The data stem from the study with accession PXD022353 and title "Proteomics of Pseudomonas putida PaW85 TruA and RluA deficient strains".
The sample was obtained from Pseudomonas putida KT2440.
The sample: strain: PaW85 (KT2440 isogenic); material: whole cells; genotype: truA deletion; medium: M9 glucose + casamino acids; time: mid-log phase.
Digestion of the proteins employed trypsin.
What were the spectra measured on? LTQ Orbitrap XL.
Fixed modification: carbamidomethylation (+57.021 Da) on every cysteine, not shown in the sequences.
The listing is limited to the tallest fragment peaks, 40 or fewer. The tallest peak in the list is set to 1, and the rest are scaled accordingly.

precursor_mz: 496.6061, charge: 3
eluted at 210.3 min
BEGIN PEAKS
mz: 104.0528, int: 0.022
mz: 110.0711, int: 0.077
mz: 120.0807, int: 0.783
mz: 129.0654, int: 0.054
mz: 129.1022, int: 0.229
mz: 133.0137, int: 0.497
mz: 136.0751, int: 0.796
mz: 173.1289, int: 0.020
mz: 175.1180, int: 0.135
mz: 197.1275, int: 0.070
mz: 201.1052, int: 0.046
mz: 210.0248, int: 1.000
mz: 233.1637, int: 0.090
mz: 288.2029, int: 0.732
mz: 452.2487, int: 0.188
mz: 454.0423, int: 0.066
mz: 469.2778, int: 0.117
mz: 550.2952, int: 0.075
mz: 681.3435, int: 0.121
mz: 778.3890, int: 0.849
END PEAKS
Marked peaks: 175.1180 (y_1); 288.2029 (y_2); 550.2952 (y_4); 681.3435 (y_5); 778.3890 (y_6); 469.2778 (b_5); 452.2487 (b_5-NH3); 104.0528 (imm. M); 120.0807 (imm. F)
Assignment: QLGLGLQPMFDIR (firm, 99%)
Chemical formula: C67H110N18O18S
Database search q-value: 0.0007